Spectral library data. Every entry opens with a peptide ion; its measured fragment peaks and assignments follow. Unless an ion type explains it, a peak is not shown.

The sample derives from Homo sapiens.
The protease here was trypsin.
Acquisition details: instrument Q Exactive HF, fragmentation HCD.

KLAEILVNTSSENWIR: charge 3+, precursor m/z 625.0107
MZ=159.092|INT=29 <W immonium>
MZ=175.119|INT=50 <y1+>
MZ=216.098|INT=17 <internal NT>
MZ=288.203|INT=22 <y2+>
MZ=314.171|INT=26 <internal LAE>
MZ=427.256|INT=20 <internal LAEI>
MZ=474.282|INT=23 <y3+>
MZ=555.350|INT=51 <b5+>
MZ=588.325|INT=46 <y4+>
MZ=640.439|INT=16 <a6+>
MZ=668.434|INT=91 <b6+>
MZ=717.367|INT=38 <y5+>
MZ=767.502|INT=46 <b7+>
MZ=804.399|INT=100 <y6+>
MZ=881.544|INT=16 <b8+>
MZ=891.430|INT=73 <y7+>
MZ=992.478|INT=31 <y8+>
MZ=1088.510|INT=21 <y9-H2O+>
MZ=1106.521|INT=32 <y9+>
Match probability: 99%